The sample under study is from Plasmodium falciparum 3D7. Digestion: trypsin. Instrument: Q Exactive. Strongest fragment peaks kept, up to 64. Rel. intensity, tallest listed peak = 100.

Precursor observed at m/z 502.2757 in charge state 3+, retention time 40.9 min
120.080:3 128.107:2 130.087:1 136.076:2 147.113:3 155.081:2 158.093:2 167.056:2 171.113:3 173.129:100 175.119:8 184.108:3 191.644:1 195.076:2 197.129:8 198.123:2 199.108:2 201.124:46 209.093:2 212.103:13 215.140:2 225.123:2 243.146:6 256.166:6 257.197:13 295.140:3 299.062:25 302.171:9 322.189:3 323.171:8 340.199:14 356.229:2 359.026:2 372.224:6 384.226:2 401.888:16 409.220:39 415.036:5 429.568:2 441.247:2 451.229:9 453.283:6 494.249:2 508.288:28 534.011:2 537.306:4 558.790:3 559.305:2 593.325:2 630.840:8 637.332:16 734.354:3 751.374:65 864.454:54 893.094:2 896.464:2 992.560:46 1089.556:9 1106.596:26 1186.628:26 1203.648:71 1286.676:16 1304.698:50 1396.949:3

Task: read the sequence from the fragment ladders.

The precursor has m/z 502.2757 and charge 3+, which gives a neutral mass of 1503.805 Da.

y series, read from the C-terminus, beginning at water plus a proton (19.018):
y1 175.119: +156.101 = R
y2 322.189: +147.070 = F
y3 409.220: +87.031 = S
y4 508.288: +99.068 = V
y5 637.332: +129.044 = E
y6 751.374: +114.042 = N
y7 864.454: +113.080 = L/I
y8 992.560: +128.106 = K
y9 1106.596: +114.036 = N
y10 1203.648: +97.052 = P
y11 1304.698: +101.050 = T
Difference between MH+ and the last y ion: 200.11 = a gap (could be L/I + S, or T + V, in either order)

b ladder from the N-terminus, baseline proton = 1.007:
b2 201.124: +200.117 = a gap (could be L/I + S, or T + V, in either order)
b3 302.171: +101.047 = T

What the steps support is <200.117>TPNKLNEVSFR; they leave the rest open. Leu and Ile weigh the same, so both are written L.

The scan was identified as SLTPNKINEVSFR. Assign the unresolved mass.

200.117 = SL (calculated 200.116)
Whole peptide: calculated 1503.805 Da, measured 1503.805.

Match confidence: 99%
Peak identities: 175.12 y1; 322.19 y2; 409.22 y3; 508.29 y4; 637.33 y5; 751.37 y6; 864.45 y7; 992.56 y8; 1106.60 y9; 1203.65 y10; 401.89 y10+++; 1304.70 y11; 201.12 b2; 302.17 b3; 158.09 y1-NH3; 734.35 y6-NH3; 1186.63 y10-NH3; 593.33 y10-H2O++; 1286.68 y11-H2O; 173.13 a2; 171.11 TP-CO internal; 184.11 PN-CO internal; 197.13 LT-H2O internal; 199.11 TP internal; 212.10 PN internal; 215.14 LT internal; 243.15 NK internal; 340.20 PNK internal; 356.23 NKI internal; 441.25 TPNK internal; 453.28 PNKI internal; 120.08 Imm-F